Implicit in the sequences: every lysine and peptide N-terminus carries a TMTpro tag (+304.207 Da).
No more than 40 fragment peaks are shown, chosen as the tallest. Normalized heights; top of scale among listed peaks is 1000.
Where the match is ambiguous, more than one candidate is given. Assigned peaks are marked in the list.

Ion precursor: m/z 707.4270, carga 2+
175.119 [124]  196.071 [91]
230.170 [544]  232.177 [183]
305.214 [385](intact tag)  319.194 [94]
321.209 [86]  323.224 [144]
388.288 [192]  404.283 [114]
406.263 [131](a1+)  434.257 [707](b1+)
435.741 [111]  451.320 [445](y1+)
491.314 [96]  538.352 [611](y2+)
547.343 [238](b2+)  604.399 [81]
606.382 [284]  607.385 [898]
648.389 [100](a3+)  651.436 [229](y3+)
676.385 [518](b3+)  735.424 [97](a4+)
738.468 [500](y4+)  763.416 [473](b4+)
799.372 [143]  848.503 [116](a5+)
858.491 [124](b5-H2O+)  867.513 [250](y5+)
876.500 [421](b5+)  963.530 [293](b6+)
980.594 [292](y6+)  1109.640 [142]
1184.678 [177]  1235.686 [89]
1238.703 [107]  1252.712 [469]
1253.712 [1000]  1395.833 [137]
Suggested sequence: ELESLSK - 99%
Modifications: only the fixed ones | Error: +1.6 ppm | Intensity explained: 53% | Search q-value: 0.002 | Observed mass: 1412.839 Da | Stretches of unproven order: none

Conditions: The sample derives from Mus musculus. Experimental condition: strain: C57BL/6J; genotype: wild type; mixed in run: ages 6, 15, 24 and 30 months. The enzyme used for digestion was trypsin. Data acquired on Orbitrap Fusion Lumos.